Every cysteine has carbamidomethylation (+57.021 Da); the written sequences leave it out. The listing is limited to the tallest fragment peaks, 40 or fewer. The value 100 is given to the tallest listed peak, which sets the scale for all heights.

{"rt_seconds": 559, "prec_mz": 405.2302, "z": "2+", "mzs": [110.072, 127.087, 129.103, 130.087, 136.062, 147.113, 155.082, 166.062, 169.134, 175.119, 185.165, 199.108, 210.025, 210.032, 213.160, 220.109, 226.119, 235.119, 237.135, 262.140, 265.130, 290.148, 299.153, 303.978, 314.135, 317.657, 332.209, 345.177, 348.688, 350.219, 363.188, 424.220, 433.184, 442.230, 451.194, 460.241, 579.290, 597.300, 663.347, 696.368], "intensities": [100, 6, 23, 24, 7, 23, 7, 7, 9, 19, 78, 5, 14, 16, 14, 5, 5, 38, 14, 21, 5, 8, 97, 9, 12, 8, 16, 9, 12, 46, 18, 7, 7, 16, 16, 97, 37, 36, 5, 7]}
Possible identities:
#1 LVHPTDK, probability 0.99
PTMs: none | Molecular formula: C36H60N10O11 | Calculated mass: 808.4443 Da | Precursor mass error: +1.9 ppm | Intensity explained: 86%
Peaks accounted for:
147.113,y1
262.140,y2
363.188,y3
460.241,y4
597.300,y5
299.153,y5++
696.368,y6
348.688,y6++
213.160,b2
350.219,b3
663.347,b6
129.103,y1-H2O
130.087,y1-NH3
345.177,y3-H2O
442.230,y4-H2O
579.290,y5-H2O
290.148,y5-H2O++
332.209,b3-H2O
185.165,a2
199.108,internal PT
235.119,internal HP
237.135,internal VH
314.135,internal PTD
451.194,internal HPTD
110.072,imm. H

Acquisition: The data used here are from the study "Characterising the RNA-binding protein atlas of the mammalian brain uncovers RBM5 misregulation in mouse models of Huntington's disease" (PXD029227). This sample is of Mus musculus origin. Experimental condition: material: brain hemisphere dissociated cells; genotype: wild type (R6/2 littermate); treatment: UV cross-linked (254 nm); extract: oligo(dT) pull-down of RNA-bound peptides; method: Q Exactive HF, C18 nanoLC, DDA. Digestion of the proteins employed trypsin. Fragmented by HCD.